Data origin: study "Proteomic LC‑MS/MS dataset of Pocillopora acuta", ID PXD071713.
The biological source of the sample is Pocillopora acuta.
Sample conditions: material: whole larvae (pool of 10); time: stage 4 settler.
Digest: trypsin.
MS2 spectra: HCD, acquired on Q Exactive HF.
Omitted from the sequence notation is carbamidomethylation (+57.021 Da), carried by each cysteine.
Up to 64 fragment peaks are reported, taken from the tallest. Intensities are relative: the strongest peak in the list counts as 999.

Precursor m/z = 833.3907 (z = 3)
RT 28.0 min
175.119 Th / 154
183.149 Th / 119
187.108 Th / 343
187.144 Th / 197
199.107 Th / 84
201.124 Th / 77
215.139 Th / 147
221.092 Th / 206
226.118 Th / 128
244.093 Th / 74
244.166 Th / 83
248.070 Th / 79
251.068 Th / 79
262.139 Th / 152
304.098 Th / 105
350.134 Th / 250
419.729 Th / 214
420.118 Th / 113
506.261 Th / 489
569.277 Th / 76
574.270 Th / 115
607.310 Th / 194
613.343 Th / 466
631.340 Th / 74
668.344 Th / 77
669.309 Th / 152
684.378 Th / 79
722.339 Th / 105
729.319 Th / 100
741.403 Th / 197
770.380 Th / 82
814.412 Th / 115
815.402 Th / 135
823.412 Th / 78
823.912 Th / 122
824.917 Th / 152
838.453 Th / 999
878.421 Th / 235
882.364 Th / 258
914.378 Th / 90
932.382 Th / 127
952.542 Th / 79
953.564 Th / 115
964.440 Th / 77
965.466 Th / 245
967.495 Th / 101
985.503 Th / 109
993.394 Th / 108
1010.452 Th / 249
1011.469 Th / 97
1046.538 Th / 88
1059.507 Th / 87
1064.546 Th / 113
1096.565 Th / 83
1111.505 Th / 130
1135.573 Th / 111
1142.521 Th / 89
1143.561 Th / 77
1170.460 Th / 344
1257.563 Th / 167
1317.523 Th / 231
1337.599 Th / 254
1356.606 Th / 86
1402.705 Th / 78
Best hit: WTGTQPTCPIVSCGDPGAPANGVR
Confidence in the match: fairly high, 90%
Mods: only the fixed ones
Formula: C105H164N32O35S2
Monoisotopic mass: 2497.1478 Da
Precursor mass error: +1.0 ppm
Residues the ladder does not order: W1-Q5, P6-C8, P9-I10, S12-D15, P19-V23
Marked peaks:
- y1, 175.12
- internal PGA, 226.12
- y9++, 419.73
- internal SCGD, 420.12
- internal PTCPI, 569.28
- b5, 574.27
- y6, 613.34
- internal PTCPIV, 668.34
- y7, 684.38
- y8, 741.40
- y9, 838.45
- b8-H2O, 914.38
- b8, 932.38
- b10, 1142.52
- y13, 1257.56